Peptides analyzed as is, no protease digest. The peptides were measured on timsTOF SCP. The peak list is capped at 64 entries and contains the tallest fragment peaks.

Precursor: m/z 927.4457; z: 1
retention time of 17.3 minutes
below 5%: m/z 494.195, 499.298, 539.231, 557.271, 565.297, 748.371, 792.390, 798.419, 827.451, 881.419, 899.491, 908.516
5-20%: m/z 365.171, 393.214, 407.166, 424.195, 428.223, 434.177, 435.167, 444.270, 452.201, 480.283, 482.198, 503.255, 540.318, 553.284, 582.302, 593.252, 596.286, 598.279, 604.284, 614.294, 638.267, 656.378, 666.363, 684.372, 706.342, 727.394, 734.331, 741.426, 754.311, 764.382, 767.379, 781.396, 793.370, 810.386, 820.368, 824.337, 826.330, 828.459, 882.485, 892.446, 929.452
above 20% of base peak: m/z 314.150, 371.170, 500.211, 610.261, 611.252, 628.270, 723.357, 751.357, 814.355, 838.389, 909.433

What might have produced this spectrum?
1. LWQEGHSA - 99%

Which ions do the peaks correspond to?
* 314.15 = y3
* 371.17 = y4
* 428.22 = b3
* 482.20 = y5-H2O
* 500.21 = y5
* 557.27 = b4
* 596.29 = b5-H2O
* 610.26 = y6-H2O
* 611.25 = y6-NH3
* 614.29 = b5
* 628.27 = y6
* 723.36 = a6
* 734.33 = b6-NH3
* 751.36 = b6
* 810.39 = a7
* 814.36 = y7
* 820.37 = b7-H2O
* 838.39 = b7
* 909.43 = parent-H2O

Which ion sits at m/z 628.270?
m/z 628.270: y6, the last 6 residues (QEGHSA), charge 1+.

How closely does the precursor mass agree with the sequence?
Error +14.9 ppm vs. calculated m/z 927.4319.